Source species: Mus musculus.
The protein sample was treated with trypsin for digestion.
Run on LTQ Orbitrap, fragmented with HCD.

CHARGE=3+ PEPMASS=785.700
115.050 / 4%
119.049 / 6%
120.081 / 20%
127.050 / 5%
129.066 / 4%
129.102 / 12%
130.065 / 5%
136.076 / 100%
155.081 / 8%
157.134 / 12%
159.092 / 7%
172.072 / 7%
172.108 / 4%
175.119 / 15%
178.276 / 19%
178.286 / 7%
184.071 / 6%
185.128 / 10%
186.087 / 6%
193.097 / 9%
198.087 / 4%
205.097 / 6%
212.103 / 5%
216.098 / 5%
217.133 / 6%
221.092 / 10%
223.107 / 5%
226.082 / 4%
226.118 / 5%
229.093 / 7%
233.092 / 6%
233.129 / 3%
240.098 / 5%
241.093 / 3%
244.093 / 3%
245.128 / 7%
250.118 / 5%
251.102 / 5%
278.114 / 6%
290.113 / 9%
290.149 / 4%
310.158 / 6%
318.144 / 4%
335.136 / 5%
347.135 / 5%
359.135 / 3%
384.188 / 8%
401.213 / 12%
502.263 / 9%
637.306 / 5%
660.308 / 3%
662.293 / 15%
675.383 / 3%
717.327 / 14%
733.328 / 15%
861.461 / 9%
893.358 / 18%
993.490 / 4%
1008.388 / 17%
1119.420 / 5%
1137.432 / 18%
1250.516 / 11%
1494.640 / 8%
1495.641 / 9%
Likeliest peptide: IATFKNWPFLEDC[+57.0215]AC[+57.0215]TPER 0.99
Cleavages seen: 12 of 18
Source protein: Baculoviral IAP repeat-containing protein 5 (Birc5, O70201)
Location: 19-37
Taxon: Mus musculus
Order taken from the database: I1-A2, T3-N6, P8-F9, P17-E18
Fragment annotation:
120.081	imm F
157.134	a2
159.092	imm W
175.119	y1
185.128	b2
359.135	int C[+57.0215]TP
384.188	y3-NH3
401.213	y3
502.263	y4
662.293	y5
675.383	b6
733.328	y6
861.461	b7
893.358	y7
1008.388	y8
1119.420	y9-H2O
1137.432	y9
1250.516	y10
1494.640	y12
1495.641	y12 13C